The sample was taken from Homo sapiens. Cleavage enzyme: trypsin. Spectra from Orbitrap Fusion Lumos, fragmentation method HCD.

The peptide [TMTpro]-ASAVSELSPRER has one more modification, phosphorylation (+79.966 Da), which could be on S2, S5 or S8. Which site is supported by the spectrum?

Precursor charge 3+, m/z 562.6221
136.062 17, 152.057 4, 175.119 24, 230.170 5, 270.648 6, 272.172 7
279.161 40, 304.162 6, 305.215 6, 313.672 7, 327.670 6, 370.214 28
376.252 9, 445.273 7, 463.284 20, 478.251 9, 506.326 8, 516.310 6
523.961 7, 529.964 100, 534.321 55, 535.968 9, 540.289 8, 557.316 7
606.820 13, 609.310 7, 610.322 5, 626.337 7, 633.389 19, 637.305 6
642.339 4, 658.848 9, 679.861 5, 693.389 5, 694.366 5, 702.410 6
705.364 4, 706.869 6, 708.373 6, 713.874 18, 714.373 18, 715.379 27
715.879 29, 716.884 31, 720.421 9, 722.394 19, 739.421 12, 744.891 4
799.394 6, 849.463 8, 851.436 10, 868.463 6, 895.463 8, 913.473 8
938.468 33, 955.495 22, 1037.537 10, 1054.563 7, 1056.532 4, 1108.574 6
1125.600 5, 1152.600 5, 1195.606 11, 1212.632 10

Looking at b(5) at 720.421 and b(6) at 849.463, the match is with S8, not with S5. The observation of b(2) at 463.284, b(3) at 534.321 and b(4) at 633.389 is consistent with S8 and inconsistent with S2. S8 is the site: [TMTpro]-ASAVSELS[Phospho]PRER.

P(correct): 99%
Assignments: y(1) 175.119, y(4)-NH3^2+ 270.648, y(4)^2+ 279.161, y(2) 304.162, intact tag 305.215, y(5)-H3PO4^2+ 313.672, y(6)-H3PO4^2+ 370.214, b(1) 376.252, b(2)-H2O 445.273, b(2) 463.284, y(8)-H3PO4^2+ 478.251, a(3) 506.326, b(3)-H2O 516.310, parent-H3PO4^3+ 529.964, b(3) 534.321, y(4)-NH3 540.289, y(4) 557.316, y(11)-H3PO4^2+ 606.820, y(5)-H3PO4 626.337, b(4) 633.389, b(5)-H2O 702.410, b(5) 720.421, y(6)-H3PO4 739.421, b(6) 849.463, y(7)-H3PO4 868.463, y(8)-H3PO4 955.495, y(9)-H3PO4 1054.563, y(10)-H3PO4 1125.600, y(11)-H3PO4 1212.632